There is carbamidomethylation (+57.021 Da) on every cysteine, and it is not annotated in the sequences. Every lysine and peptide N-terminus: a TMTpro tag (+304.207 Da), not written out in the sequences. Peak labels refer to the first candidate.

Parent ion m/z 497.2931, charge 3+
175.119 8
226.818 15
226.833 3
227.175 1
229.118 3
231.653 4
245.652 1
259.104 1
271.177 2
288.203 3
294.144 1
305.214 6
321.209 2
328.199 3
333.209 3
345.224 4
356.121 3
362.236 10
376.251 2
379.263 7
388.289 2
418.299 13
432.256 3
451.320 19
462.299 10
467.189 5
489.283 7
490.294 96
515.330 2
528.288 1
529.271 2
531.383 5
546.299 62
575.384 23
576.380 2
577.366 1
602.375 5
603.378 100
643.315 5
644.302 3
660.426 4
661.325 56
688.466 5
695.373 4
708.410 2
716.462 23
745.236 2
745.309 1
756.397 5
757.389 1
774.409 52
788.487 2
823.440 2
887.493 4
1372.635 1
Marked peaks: {"y1": 175.119, "y2": 288.203, "y3": 345.224, "y4": 432.256, "y6": 546.299, "y7": 661.325, "y8": 774.409, "y9": 887.493, "b1": 362.236, "b2": 490.294, "b3": 603.378, "b4": 716.462, "y2-NH3": 271.177, "y3-NH3": 328.199, "y6-H2O": 528.288, "y6-NH3": 529.271, "y7-H2O": 643.315, "y7-NH3": 644.302, "y8-H2O": 756.397, "y8-NH3": 757.389, "a2": 462.299, "a3": 575.384, "a4": 688.466, "internal LI": 227.175, "internal LD": 229.118, "internal GGSG": 259.104, "cleaved tag": 305.214}
Call: GQLILDGGSGIR - 0.99
Mods: only the fixed ones
Chemical formula: C58[13C]7H113N17[15N]2O20
Theoretical neutral mass: 1488.8585 Da
Cleavages seen: 10 of 11
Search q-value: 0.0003
Protein match: Metallo-beta-lactamase superfamily protein (Bd3353, Q6MI25)
Neutral mass: 1488.857 Da

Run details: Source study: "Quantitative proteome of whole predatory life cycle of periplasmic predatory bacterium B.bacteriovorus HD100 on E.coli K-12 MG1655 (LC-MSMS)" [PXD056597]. Organism(s): Bdellovibrio bacteriovorus HD100. The sample: strain: HD100 and K-12 MG1655; material: cell pellet; genotype: wild type; medium: Ca/HEPES buffer. Protein cleavage by trypsin. Instrument | Orbitrap Fusion Lumos.